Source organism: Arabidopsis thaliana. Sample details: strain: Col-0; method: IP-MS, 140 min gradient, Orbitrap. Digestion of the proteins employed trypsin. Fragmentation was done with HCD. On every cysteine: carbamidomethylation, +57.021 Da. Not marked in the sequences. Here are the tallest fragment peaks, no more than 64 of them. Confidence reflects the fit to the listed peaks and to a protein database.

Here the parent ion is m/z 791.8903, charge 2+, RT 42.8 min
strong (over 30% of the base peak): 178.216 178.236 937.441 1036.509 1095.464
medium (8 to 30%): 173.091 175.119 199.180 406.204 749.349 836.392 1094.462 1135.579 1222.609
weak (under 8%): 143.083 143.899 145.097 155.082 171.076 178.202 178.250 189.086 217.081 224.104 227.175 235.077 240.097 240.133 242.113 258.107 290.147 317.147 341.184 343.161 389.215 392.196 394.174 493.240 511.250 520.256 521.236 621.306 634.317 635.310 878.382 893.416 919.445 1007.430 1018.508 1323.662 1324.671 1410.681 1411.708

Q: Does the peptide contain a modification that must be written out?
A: None to report.

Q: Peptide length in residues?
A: Length: 15 residues.

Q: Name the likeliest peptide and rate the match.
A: ATSTSVVTSQTMVDR
Confidence: near certain

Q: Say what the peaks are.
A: 1036.51 y9, 937.44 y8, 1222.61 y11, 1135.58 y10, 836.39 y7, 175.12 y1, 173.09 b2, 189.09 internal TS, 242.11 b3-H2O, 621.31 y5, 171.08 internal TS-H2O, 389.22 y3, 1410.68 y13, 1018.51 y9-H2O, 1324.67 y12 isotope, 520.26 y4, 1323.66 y12, 145.10 a2, 317.15 internal TSQ, 343.16 b4-H2O, 290.15 y2, 155.08 b2-H2O

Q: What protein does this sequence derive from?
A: Ubinuclein-1 (UBN1, Q8RX78), residues 598 to 612 (not unique: other genes encoding it, 4).

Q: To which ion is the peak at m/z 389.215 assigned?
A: That's y3 at m/z 389.215, in other words the last 3 residues (VDR), charge 1+.

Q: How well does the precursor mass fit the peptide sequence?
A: Expected m/z 791.8907; deviation -0.5 ppm.

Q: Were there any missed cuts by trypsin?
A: None.